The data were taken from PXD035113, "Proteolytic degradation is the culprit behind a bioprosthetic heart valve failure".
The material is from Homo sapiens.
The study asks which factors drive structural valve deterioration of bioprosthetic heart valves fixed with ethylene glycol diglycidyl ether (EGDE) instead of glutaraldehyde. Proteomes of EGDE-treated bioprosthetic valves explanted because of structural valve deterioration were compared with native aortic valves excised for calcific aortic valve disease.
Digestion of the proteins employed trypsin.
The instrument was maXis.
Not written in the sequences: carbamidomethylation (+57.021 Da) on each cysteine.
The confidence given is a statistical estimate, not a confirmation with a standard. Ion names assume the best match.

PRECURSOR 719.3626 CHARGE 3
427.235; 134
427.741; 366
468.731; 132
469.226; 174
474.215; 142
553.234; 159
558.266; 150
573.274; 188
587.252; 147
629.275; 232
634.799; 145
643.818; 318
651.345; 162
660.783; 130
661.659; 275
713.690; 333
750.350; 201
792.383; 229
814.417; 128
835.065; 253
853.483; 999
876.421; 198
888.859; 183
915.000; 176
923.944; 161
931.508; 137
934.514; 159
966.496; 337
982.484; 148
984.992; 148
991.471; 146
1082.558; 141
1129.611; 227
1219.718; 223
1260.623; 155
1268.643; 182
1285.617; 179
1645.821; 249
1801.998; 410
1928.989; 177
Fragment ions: none made
Match: unknown
Neutral mass: 2155.066 Da